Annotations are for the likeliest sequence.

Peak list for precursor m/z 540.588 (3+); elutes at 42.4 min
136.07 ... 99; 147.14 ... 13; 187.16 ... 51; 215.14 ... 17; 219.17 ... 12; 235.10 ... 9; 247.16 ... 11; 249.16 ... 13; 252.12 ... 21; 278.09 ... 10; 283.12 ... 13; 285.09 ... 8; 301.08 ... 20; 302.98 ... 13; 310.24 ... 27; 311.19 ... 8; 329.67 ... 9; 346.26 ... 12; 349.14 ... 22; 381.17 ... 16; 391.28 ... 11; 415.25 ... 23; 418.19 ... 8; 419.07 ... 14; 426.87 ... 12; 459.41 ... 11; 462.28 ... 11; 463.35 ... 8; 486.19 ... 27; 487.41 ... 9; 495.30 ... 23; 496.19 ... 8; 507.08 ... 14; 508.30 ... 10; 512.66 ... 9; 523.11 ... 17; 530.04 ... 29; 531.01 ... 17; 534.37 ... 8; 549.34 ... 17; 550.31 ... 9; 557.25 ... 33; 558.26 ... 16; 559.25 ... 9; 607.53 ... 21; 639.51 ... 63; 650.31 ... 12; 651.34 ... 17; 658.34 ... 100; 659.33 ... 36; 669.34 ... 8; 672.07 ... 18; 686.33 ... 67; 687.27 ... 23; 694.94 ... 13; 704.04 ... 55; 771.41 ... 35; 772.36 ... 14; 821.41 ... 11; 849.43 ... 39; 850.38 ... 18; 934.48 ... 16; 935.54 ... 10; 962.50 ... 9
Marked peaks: 147.14 y1 +K | 310.24 y2 +Y | 381.17 y3 +A | 495.30 y4 +N | 658.34 y5 +Y | 329.67 y5++ | 771.41 y6 +I | 934.48 y7 +Y | 252.12 b2 +NH | 415.25 b3 +Y | 486.19 b4 +A | 557.25 b5 +A | 686.33 b6 +E | 849.43 b7 +Y | 962.50 b8 +I | 235.10 b2-NH3 | 136.07 imm Y | 496.19 y4 iso1 | 558.26 b5 iso1 | 659.33 y5 iso1 | 687.27 b6 iso1 | 772.36 y6 iso1 | 850.38 b7 iso1 | 935.54 y7 iso1
Peptide: NHYAAEYIYNAYK
Match probability: 0.99
Modified residues: none; Molecular formula: C76H102N18O22; Matched intensity: 51%; Bond coverage: 11 of 12; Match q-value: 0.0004; Source protein: Aldehyde-alcohol dehydrogenase (Ccel_3198, B8I0G2); Organism: Ruminiclostridium cellulolyticum; Neutral mass: 1618.742 Da; Residues whose order the peaks leave open: N1-H2

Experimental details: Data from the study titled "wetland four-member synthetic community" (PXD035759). Sample conditions: organism: Ruminiclostridium cellulolyticum + Desulfovibrio vulgaris + Methanospirillum hungatei + Methanosaeta concilii; strain: H10 + Hildenborough + JF-1 + GP6; material: cells (quad-culture cell pellet); medium: modified VM medium with 10 g/L cellulose. Proteolytic enzyme: trypsin. Instrument: LTQ Orbitrap Elite; fragmentation: HCD. Fragments were measured at unit resolution, so match them within 0.5 m/z.